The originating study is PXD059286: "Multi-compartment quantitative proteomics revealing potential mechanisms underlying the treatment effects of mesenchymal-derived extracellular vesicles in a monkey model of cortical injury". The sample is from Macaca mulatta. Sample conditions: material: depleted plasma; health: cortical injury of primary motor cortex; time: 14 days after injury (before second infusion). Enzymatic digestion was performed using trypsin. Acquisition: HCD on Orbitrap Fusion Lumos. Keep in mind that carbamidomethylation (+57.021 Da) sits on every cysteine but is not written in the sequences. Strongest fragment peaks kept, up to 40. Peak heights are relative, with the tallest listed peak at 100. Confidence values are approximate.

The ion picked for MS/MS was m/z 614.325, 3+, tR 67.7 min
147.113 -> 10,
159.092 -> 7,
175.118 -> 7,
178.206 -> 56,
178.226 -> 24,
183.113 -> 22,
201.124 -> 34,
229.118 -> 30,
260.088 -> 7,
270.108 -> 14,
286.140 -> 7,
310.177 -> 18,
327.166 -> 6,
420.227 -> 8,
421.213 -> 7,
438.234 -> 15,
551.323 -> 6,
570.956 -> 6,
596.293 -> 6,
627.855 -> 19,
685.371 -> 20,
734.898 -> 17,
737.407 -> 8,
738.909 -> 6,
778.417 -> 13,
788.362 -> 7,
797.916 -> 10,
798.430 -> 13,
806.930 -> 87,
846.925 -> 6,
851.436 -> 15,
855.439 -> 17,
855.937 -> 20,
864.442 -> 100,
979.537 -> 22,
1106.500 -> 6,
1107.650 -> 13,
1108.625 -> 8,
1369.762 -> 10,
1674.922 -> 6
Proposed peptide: LDGSVDFKKNWIQYK
Probability correct: 99%
PTMs: none
Molecular formula: C86H129N21O24
Monoisotopic mass: 1839.9519 Da
Bonds covered: 13 of 14
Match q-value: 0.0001
Measured neutral mass: 1839.953 Da
Stretches of unproven order: F7-K8
Annotated peaks:
* 864.442 = y14(2+)
* 806.930 = y13(2+)
* 201.124 = a2
* 229.118 = b2
* 979.537 = y7
* 685.371 = y10(2+)
* 855.937 = y14-NH3(2+)
* 627.855 = y9(2+)
* 310.177 = y2
* 734.898 = y11(2+)
* 855.439 = y14-H2O(2+)
* 438.234 = y3
* 851.436 = y6
* 778.417 = y12(2+)
* 147.113 = y1
* 797.916 = y13-H2O(2+)
* 420.227 = y3-H2O
* 737.407 = y5
* 260.088 = DGS internal
* 286.140 = b3
* 159.092 = imm(W)
* 421.213 = y3-NH3
* 551.323 = y4